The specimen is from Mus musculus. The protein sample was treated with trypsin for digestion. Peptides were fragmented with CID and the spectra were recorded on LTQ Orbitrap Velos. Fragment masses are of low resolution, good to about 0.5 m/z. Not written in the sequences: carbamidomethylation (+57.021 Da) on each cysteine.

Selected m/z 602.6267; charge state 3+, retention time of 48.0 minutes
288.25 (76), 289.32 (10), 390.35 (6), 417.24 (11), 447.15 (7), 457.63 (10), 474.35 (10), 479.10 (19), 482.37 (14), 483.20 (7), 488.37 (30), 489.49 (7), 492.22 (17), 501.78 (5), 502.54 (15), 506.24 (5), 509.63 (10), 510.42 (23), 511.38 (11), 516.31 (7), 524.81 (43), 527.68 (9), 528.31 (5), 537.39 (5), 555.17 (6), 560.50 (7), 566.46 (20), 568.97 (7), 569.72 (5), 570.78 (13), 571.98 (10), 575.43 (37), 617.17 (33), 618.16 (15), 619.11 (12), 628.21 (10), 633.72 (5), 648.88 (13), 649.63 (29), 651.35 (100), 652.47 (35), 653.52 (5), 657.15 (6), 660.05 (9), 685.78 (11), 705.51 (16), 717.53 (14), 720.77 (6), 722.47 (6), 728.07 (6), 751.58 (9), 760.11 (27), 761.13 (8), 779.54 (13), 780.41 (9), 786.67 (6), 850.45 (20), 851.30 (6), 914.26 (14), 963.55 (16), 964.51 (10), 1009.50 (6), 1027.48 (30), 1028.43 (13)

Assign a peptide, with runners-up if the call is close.
  (pyro)-QNFHM(ox)EQLKYAELR (prob. 0.99)

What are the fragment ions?
288.25 is y2+, 390.35 is y6++, 417.24 is y3+, 457.63 is b7++, 488.37 is y4+, 489.49 is y4+ M+1, 492.22 is b4-H2O+, 575.43 is y9++, 648.88 is y10++, 651.35 is y5+, 652.47 is y5+ M+1, 657.15 is b5+, 660.05 is b10++, 717.53 is y11++, 760.11 is b12++, 779.54 is y6+, 780.41 is y6+ M+1, 914.26 is b7+, 1009.50 is b8-H2O+, 1027.48 is b8+, 1028.43 is b8+ M+1